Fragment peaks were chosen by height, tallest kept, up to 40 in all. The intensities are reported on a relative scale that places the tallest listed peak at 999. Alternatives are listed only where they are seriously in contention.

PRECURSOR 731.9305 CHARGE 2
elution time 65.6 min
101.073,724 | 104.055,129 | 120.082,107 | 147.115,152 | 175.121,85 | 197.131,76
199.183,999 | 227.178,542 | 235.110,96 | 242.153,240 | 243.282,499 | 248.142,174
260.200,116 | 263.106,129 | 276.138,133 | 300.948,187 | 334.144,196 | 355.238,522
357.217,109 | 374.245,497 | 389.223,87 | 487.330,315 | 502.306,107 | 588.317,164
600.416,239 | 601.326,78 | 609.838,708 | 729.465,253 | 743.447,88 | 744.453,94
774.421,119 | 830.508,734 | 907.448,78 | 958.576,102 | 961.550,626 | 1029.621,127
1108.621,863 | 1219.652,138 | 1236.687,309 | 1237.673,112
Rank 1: LLQFMTELINIK
Reliability: confident, 99%
Competing matches: none in contention
PTMs: none; Formula: C68H115N15O18S; Share of listed intensity explained: 80%; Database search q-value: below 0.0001; Order taken from the database: none
Annotation: immonium Q (101.073) | immonium M (104.055) | immonium F (120.082) | y1 (147.115) | a2 (199.183) | b2 (227.178) | LQ internal (242.153) | QF-CO internal (248.142) | y2 (260.200) | QF internal (276.138) | b3 (355.238) | y3-NH3 (357.217) | y3 (374.245) | LQF internal (389.223) | y4 (487.330) | b4 (502.306) | y5 (600.416) | y10-H2O²⁺ (609.838) | y6 (729.465) | y7 (830.508) | y8 (961.550) | y9 (1108.621) | y10-NH3 (1219.652) | y10 (1236.687)

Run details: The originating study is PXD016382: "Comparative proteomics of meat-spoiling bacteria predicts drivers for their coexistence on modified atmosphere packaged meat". Recorded for this sample: material: bacterial cells; medium: meat simulation medium; time: exponential growth phase. Protease: trypsin. Fragmentation by HCD; spectra measured on Q Exactive HF-X.